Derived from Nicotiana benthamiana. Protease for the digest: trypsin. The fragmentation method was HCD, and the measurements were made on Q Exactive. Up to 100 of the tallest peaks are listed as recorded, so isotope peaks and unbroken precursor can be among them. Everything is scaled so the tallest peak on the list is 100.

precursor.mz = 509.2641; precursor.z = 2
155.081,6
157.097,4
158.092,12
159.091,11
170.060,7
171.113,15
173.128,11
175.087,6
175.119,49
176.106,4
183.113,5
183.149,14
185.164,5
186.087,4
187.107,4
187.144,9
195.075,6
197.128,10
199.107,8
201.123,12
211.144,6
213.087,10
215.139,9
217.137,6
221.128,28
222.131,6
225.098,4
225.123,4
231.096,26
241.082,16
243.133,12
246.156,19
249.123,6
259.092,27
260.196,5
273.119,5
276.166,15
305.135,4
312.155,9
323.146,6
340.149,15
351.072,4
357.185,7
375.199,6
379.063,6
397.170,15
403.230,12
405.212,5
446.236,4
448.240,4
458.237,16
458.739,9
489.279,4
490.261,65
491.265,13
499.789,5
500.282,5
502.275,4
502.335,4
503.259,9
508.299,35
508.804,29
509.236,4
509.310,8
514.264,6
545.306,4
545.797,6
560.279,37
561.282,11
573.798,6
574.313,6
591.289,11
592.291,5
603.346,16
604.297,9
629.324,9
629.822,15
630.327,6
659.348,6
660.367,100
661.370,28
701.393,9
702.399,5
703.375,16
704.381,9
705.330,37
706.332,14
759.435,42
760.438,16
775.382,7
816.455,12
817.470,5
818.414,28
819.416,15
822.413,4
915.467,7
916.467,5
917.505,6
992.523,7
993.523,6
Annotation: y1 +R 175.12 | y3 +LD 403.23 | y4 +S 490.26 | y5 +L 603.35 | y6 +G 660.37 | y7 +V 759.44 | b2 +EE 259.09 | y1-NH3 158.09 | y2-NH3 273.12 | b2-H2O 241.08 | b3-H2O 340.15 | b4-H2O 397.17 | a2 231.10 | y4 iso1 491.27 | y6 iso1 661.37 | y7 iso1 760.44
Leading candidate: EEVGLSLDR, confident
Mods: none
Chemical formula: C42H72N12O17
Precursor error: -0.2 ppm
Explained intensity: 37%
Bonds covered: 6 of 8
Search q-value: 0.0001
Observed mass: 1016.514 Da
Order not shown by the fragments: L7-D8